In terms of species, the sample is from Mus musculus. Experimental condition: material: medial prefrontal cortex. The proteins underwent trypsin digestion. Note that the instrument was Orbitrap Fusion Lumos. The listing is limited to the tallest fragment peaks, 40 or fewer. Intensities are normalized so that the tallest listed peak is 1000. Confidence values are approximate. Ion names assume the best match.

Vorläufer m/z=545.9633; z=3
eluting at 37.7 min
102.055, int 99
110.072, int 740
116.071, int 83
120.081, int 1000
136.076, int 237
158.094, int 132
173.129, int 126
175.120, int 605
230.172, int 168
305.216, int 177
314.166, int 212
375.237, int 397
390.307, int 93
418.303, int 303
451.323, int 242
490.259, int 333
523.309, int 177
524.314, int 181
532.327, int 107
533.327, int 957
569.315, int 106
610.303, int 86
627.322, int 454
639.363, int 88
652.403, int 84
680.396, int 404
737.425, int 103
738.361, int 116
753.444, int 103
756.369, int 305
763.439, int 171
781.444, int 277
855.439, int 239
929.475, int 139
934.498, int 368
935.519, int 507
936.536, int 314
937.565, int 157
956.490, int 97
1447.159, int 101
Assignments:
mz,ion
175.120,y1
375.237,y3
490.259,y4
627.322,y5
314.166,y5²⁺
756.369,y6
855.439,y7
956.490,y8
418.303,b1
533.327,b2
680.396,b3
781.444,b4
158.094,y1-NH3
610.303,y5-NH3
738.361,y6-H2O
763.439,b4-H2O
390.307,a1
652.403,a3
102.055,imm E
110.072,imm H
120.081,imm F
305.216,cleaved tag
Peptide call: [TMTpro]-LDFTVEHDSLR, probability 99%
Mods: a TMTpro tag on the N-terminus; Formula: C66[13C]7H115N17[15N]2O23; Theoretical neutral mass: 1634.8589 Da; Precursor error: +5.6 ppm; Bond coverage: 9 of 10; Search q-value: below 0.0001